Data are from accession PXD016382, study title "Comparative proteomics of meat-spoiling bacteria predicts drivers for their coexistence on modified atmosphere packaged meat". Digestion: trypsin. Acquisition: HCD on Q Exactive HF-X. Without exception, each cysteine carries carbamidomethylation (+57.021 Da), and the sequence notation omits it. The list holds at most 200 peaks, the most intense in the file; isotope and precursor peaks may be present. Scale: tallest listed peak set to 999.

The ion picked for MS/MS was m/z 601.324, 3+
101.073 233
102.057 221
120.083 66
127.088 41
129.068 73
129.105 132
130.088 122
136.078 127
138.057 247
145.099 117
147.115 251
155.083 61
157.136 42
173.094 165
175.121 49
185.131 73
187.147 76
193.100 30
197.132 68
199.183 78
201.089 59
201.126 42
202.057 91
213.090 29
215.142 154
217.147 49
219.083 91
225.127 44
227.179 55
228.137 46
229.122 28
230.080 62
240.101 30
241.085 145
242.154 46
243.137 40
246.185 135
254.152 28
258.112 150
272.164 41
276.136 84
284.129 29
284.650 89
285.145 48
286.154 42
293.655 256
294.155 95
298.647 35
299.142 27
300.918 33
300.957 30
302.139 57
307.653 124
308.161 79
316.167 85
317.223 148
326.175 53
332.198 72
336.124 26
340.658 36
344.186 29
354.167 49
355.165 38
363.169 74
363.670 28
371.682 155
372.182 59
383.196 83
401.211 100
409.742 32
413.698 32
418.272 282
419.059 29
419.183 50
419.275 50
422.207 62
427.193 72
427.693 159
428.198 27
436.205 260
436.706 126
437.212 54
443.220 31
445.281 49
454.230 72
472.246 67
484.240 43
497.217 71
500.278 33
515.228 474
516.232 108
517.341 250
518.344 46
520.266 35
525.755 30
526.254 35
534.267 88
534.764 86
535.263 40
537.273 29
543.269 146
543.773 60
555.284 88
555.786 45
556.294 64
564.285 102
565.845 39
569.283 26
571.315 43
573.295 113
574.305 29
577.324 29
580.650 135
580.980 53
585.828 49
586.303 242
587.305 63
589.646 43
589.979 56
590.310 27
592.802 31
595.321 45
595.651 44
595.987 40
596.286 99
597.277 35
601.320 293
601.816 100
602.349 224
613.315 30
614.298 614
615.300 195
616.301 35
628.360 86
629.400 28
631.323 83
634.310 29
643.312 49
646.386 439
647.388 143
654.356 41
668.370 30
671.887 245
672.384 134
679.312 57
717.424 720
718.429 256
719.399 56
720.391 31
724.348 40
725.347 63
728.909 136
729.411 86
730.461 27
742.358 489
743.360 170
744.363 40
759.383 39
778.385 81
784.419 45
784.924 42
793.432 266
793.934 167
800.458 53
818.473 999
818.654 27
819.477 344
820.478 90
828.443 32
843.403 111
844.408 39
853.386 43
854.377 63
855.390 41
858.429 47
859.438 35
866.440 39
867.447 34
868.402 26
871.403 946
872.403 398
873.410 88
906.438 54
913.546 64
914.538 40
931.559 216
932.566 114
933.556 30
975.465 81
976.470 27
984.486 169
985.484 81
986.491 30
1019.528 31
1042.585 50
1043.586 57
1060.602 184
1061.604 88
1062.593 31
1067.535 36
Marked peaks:
147.12,y1
246.19,y2
317.22,y3
418.27,y4
517.34,y5
646.39,y6
717.42,y7
818.47,y8
409.74,y8++
931.56,y9
1060.60,y10
286.15,b2
515.23,b4
614.30,b5
307.65,b5++
742.36,b6
371.68,b6++
871.40,b7
436.21,b7++
984.49,b8
543.27,b9++
643.31,b11++
129.11,y1-H2O
130.09,y1-NH3
201.13,y4-NH3++
800.46,y8-H2O
913.55,y9-H2O
914.54,y9-NH3
1042.59,y10-H2O
1043.59,y10-NH3
585.83,y11-H2O++
497.22,b4-H2O
596.29,b5-H2O
597.28,b5-NH3
298.65,b5-H2O++
299.14,b5-NH3++
724.35,b6-H2O
363.17,b6-NH3++
853.39,b7-H2O
854.38,b7-NH3
427.69,b7-NH3++
1067.54,b9-H2O
534.27,b9-H2O++
634.31,b11-H2O++
102.06,a1
586.30,a5
843.40,a7
595.32,p-H2O+++
601.32,p+++
145.10,TA-CO internal
155.08,TA-H2O internal
173.09,TA internal
187.15,LT-CO internal
197.13,LT-H2O internal
201.09,AE internal
215.14,LT internal
225.13,EL-H2O internal
228.14,VQ internal
229.12,EV internal
230.08,DN internal
240.10,QE-H2O internal
243.14,EL internal
254.15,VTA-H2O internal
258.11,QE internal
272.16,VTA internal
284.13,TAE-H2O internal
302.14,TAE internal
326.18,ELT-H2O internal
344.19,ELT internal
401.21,TAEV internal
472.25,QELT internal
101.07,Q immonium
363.67,b6-NH3++ M+1
372.18,b6++ M+1
419.28,y4 M+1
428.20,b7-NH3++ M+1
436.71,b7++ M+1
516.23,b4 M+1
518.34,y5 M+1
534.76,b9-H2O++ M+1
535.26,b9-H2O++ M+2
543.77,b9++ M+1
587.31,a5 M+1
595.65,p-H2O+++ M+1
595.99,p-H2O+++ M+2
615.30,b5 M+1
616.30,b5 M+2
647.39,y6 M+1
718.43,y7 M+1
743.36,b6 M+1
744.36,b6 M+2
819.48,y8 M+1
820.48,y8 M+2
844.41,a7 M+1
872.40,b7 M+1
873.41,b7 M+2
932.57,y9 M+1
985.48,b8 M+1
986.49,b8 M+2
1061.60,y10 M+1
Match: ERDNVQELTAEVTAVK
Chance of being right: 99%
Elemental formula: C75H128N22O29; Intensity explained: 68%; Bond coverage: 13 of 15; Source protein: ATP synthase subunit delta (atpH, A0A1D2JXZ1); Position in protein: 21-36; Organism: Brochothrix thermosphacta; Order not fixed by the main ion series: E1-R2, D3-N4